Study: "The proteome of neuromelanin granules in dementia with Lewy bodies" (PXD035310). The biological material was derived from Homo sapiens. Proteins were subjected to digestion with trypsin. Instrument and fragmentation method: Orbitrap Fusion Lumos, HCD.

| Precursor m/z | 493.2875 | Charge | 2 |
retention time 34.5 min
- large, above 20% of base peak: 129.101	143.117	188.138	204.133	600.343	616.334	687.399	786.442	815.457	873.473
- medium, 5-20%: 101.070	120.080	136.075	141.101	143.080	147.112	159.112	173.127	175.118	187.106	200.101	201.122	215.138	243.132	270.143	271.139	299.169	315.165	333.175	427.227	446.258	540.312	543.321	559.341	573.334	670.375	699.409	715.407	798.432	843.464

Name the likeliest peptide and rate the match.
(+57.02)-IQQIIEGK
Reliability: fairly confident, 90%

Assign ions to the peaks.
immonium Q at 101.070, y1-H2O at 129.101, a1 at 143.117, y1 at 147.112, y2-NH3 at 187.106, y2 at 204.133, internal-IE-CO at 215.138, internal-IE at 243.132, b2 at 299.169, y3-H2O at 315.165, y3 at 333.175, b3 at 427.227, y4 at 446.258, b4 at 540.312, y5 at 559.341, y6-NH3 at 670.375, y6 at 687.399, y7-NH3 at 798.432, y7 at 815.457

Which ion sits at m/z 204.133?
The peak at m/z 204.133 is y2: the last 2 residues (GK), charge 1+.

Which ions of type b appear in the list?
b2, b3 and b4.

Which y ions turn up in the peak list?
y1, y2, y3, y4, y5, y6 and y7.